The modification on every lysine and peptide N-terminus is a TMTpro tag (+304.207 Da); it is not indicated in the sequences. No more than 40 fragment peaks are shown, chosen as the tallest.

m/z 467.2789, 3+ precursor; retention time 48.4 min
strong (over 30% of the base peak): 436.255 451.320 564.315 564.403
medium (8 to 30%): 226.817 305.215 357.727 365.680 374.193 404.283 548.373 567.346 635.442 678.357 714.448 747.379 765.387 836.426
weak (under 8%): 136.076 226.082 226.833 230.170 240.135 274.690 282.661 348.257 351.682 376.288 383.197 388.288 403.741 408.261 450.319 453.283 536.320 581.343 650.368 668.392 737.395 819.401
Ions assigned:
451.320 y1
564.403 y2
635.442 y3
436.255 b1
564.315 b2
678.357 b3
765.387 b4
836.426 b5
747.379 b4-H2O
819.401 b5-NH3
408.261 a1
536.320 a2
650.368 a3
737.395 a4
305.215 intact tag
Interpretation: MQNSALK
Confidence in the match: 0.99
Modified residues: only the fixed ones
Chemical formula: C48[13C]14H108N12[15N]4O17S
Calculated monoisotopic mass: 1398.8150 Da
Precursor mass error: -0.1 ppm
Matched intensity: 62%
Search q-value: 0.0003

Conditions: The protease here was trypsin. The data come from Orbitrap Fusion Lumos.